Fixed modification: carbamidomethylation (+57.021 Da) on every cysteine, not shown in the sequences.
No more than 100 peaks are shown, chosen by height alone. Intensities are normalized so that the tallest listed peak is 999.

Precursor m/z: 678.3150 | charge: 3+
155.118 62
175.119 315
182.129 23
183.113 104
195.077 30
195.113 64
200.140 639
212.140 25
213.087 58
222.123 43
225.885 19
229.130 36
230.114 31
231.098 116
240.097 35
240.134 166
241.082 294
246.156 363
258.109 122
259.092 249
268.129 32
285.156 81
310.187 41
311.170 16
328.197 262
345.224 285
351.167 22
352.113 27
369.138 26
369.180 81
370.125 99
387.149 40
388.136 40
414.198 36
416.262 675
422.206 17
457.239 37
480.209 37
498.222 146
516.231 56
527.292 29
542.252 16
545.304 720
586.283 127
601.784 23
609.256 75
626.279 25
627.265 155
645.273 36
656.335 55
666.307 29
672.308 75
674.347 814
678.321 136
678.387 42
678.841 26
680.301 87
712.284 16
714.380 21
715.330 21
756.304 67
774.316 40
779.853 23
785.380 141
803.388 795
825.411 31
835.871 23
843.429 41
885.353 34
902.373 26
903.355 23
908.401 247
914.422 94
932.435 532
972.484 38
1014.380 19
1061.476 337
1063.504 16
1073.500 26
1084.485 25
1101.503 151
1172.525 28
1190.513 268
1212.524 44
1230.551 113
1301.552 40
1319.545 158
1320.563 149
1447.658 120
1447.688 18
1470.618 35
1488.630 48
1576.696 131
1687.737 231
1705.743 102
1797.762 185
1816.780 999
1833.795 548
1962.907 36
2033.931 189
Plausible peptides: {"AKQEEKEEEEEEEAVAR": "almost certain, 99%"}
Calculated mass: 2031.9233 Da
Backbone bonds with an ion: 15 of 16
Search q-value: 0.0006
From protein: Chromogranin-A (Chga, P26339)
Organism: Mus musculus
Measured neutral mass: 2031.923 Da
Residues the ladder does not order: A1-K2
What each peak is:
y1: 175.119
b2-H2O: 182.129
b2-NH3: 183.113
b2: 200.140
y2-NH3: 229.130
internal QE-CO: 230.114
internal EE-CO: 231.098
internal QE-H2O: 240.097
internal EE-H2O: 241.082
y2: 246.156
internal QE: 258.109
internal EE: 259.092
b3-H2O: 310.187
b3-NH3: 311.170
b3: 328.197
y3: 345.224
internal QEE-H2O: 369.138
internal EEE-H2O: 370.125
internal QEE: 387.149
internal EEE: 388.136
y4: 416.262
b4: 457.239
internal EEKE: 516.231
y5-H2O: 527.292
b9-H2O 2+: 542.252
y5: 545.304
b5: 586.283
y6-H2O: 656.335
prec-H2O 3+: 672.308
y6: 674.347
b11 2+: 680.301
b6: 714.380
y12-H2O 2+: 715.330
y13-H2O 2+: 779.853
y7-H2O: 785.380
y7: 803.388
b7-H2O: 825.411
b7: 843.429
y15-H2O 2+: 908.401
y8-H2O: 914.422
y8: 932.435
y9: 1061.476
b9-NH3: 1084.485
b9: 1101.503
y10: 1190.513
b10-H2O: 1212.524
b10: 1230.551
y11-H2O: 1301.552
y11: 1319.545
y12: 1447.658
b12-H2O: 1470.618
b12: 1488.630
y13: 1576.696
y14-H2O: 1687.737
y14: 1705.743
y15-NH3: 1816.780
y15: 1833.795

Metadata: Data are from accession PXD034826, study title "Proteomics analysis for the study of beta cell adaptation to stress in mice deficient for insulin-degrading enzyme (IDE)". This one is from Mus musculus. Sample details: strain: NOD; material: pancreatic islets. Proteins were cut into peptides with trypsin. Which instrument? timsTOF. Fragments with a clear isotope pattern were recalculated as singly charged ions.